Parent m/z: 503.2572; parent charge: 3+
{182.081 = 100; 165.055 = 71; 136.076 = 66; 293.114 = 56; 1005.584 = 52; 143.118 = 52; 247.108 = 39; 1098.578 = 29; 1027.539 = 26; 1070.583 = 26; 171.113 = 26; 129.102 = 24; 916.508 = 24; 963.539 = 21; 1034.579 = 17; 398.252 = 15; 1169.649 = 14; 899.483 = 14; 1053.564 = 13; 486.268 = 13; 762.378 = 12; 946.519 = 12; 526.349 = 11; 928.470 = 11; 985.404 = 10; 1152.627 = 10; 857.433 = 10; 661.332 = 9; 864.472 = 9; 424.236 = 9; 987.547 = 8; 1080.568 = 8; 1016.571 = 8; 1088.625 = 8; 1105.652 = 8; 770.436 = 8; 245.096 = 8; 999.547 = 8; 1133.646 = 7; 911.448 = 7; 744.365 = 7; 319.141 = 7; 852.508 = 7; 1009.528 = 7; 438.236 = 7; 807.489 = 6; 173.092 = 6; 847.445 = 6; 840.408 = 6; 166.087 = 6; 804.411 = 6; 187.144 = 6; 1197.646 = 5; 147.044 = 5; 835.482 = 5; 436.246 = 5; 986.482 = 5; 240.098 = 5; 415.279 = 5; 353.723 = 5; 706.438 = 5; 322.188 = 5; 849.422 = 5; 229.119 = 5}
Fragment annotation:
y1 182.081
b2 171.113
b4 398.252
b5 526.349
b7 770.436
b8 899.483
b9 1027.539
b10 1098.578
b11 1197.646
y2-H2O 293.114
b7-CH4SO 706.438
b8-CH4SO 835.482
b9-CH4SO 963.539
b9-H2O 1009.528
b10-CH4SO 1034.579
b10-H2O 1080.568
b11-CH4SO 1133.646
a2 143.118
a9 999.547
a10 1070.583
a11 1169.649
internal VE 229.119
internal PM(+15.99) 245.096
imm(Y) 136.076
Call: AVARKPM(+15.99)EQAVEY (0.99)
Modified residues: oxidation on M7
Theoretical neutral mass: 1506.7501 Da
Protein: Alcohol dehydrogenase 1 (adh-1, Q17334)
Position in protein: 248-260

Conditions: This sample is of Caenorhabditis elegans origin. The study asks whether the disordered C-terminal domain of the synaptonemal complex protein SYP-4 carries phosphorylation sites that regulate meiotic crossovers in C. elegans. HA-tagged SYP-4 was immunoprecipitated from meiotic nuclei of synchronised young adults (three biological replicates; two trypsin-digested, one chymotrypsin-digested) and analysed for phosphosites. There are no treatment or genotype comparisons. The sample: strain: syp-4::ha(ie29); gfp::cosa-1(meIs8); genotype: HA-tagged SYP-4, GFP-tagged COSA-1; material: meiotic nuclei from germline; time: young adult (48 hours after L1); medium: peptone-enriched nematode growth medium with E. coli OP50; treatment: bait: anti-HA antibody (SYP-4::HA); extract: anti-HA immunoprecipitation, in-gel digestion. Enzymatic digestion was performed using chymotrypsin.